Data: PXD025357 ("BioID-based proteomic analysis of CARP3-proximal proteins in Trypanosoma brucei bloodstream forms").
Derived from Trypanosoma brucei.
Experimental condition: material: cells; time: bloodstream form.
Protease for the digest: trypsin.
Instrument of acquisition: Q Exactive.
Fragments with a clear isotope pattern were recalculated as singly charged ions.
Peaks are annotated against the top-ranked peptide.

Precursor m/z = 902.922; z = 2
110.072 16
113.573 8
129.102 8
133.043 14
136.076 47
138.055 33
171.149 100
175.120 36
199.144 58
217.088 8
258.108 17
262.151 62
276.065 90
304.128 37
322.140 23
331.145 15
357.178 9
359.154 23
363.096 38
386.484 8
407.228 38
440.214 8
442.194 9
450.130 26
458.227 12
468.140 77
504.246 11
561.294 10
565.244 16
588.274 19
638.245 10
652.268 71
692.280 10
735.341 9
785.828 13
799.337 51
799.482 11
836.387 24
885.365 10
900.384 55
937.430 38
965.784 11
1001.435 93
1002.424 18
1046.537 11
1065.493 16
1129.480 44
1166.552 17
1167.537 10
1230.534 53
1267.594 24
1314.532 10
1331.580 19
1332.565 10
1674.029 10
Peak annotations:
175.120: y1 +R
565.244: y4 +NM[Oxidation]E
652.268: y5 +S
799.337: y6 +F
900.384: y7 +T
1001.435: y8 +T
1129.480: y9 +Q
1230.534: y10 +T
1331.580: y11 +T
199.144: b2 +VV
588.274: y5-CH4SO
735.341: y6-CH4SO
836.387: y7-CH4SO
937.430: y8-CH4SO
1065.493: y9-CH4SO
171.149: a2
Ranked matches:
  VVSSTTTQTTFSNM[Oxidation]ER	confident
Modified residues: oxidation on M14; Formula: C73H121N21O30S; Monoisotopic mass: 1803.8309 Da; Backbone bonds with an ion: 10 of 15; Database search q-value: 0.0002; Observed mass: 1803.829 Da; Order not shown by the fragments: S3-T5, N13-E15